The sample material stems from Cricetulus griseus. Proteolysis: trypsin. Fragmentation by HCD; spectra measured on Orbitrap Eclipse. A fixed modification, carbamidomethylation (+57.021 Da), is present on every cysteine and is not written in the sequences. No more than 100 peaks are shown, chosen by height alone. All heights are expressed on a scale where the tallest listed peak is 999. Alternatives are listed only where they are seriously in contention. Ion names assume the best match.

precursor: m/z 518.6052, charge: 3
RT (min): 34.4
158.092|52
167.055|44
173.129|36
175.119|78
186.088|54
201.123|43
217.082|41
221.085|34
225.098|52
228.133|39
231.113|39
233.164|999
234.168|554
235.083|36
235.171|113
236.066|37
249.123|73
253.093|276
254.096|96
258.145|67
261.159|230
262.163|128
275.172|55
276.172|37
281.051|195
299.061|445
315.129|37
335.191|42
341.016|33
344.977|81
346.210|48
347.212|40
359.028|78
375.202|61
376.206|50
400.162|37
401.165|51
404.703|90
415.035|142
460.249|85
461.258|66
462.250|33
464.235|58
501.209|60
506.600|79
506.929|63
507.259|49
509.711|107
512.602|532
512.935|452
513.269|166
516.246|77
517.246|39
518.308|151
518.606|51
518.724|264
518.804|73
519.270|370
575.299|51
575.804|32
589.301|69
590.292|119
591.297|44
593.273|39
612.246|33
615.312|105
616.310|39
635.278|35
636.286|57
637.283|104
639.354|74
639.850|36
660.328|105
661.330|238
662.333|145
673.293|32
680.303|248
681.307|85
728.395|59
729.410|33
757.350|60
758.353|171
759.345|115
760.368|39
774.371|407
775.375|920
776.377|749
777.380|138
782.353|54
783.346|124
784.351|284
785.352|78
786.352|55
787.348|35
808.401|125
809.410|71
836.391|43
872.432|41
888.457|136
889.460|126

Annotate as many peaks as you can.
335.191 = y3 +TSK, 464.235 = y4 +E, 593.273 = y5 +E, 680.303 = y6 +S, 808.401 = y7 +K, 404.703 = y7^2, 575.299 = y10^2 +EVL, 639.354 = y11^2 +K, 516.246 = b4-18, 615.312 = b5-18, 728.395 = b6-18, 249.123 = a2, 512.602 = parent-18^3, 518.606 = parent^3, 512.935 = parent-18^3 isotope, 513.269 = parent-18^3 2nd isotope, 517.246 = b4-18 isotope, 575.804 = y10^2 isotope, 616.310 = b5-18 isotope, 681.307 = y6 isotope, 809.410 = y7 isotope

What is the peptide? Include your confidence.
EFKEVLKSEETSK
Confidence: near certain, 99%
Probable co-eluting peptide: FLNAENAQK (2+, m/z 517.77): 261.159 = b2, 275.172 = y2, 346.210 = y3, 375.202 = b3, 460.249 = y4, 660.328 = y6, 774.371 = y7